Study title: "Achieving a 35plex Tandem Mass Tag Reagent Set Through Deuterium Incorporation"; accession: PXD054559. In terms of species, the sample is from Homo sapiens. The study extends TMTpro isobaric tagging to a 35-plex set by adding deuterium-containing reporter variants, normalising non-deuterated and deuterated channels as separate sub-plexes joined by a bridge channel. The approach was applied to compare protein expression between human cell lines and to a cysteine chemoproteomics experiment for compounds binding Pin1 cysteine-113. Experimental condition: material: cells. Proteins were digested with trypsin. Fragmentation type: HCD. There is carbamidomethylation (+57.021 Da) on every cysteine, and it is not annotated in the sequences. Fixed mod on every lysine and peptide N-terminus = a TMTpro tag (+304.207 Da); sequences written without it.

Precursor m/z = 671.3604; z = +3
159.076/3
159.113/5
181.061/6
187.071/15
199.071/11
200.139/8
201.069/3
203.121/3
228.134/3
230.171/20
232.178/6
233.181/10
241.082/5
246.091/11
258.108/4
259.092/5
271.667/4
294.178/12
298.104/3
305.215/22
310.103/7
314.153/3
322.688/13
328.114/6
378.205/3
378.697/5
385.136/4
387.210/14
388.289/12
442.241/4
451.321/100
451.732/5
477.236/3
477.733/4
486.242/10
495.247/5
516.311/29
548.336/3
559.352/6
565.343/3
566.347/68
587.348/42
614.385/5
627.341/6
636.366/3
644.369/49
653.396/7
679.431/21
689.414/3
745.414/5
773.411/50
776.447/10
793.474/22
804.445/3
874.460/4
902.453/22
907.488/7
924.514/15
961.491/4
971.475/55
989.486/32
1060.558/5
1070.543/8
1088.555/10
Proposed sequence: PNAGEESVMNLDK, 0.99
Modified residues: only the fixed ones; Chemical formula: C73[13C]14H144N18[15N]4O29S; Theoretical neutral mass: 2011.0541 Da; Error: +2.6 ppm; Share of listed intensity explained: 76%; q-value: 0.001; Species: Homo sapiens; Observed mass: 2011.059 Da; Stretches of unproven order: P1-N2
Assigned peaks: 451.321: y1, 566.347: y2, 971.475: b7-H2O, 773.411: b5, 644.369: b4, 587.348: b3, 989.486: b7, 516.311: b2, 793.474: y4, 902.453: b6, 305.215: intact tag, 679.431: y3, 187.071: int. GE, 924.514: y5, 246.091: int. MN, 1088.555: b8, 776.447: y4-NH3, 1070.543: b8-H2O, 200.139: int. NL-CO, 907.488: y5-NH3, 559.352: a3, 627.341: b4-NH3, 745.414: a5, 1060.558: a8, 259.092: int. EE, 241.082: int. EE-H2O, 961.491: a7, 258.108: int. AGE, 874.460: a6, 228.134: int. NL, 159.076: int. GE-CO, 548.336: y2-H2O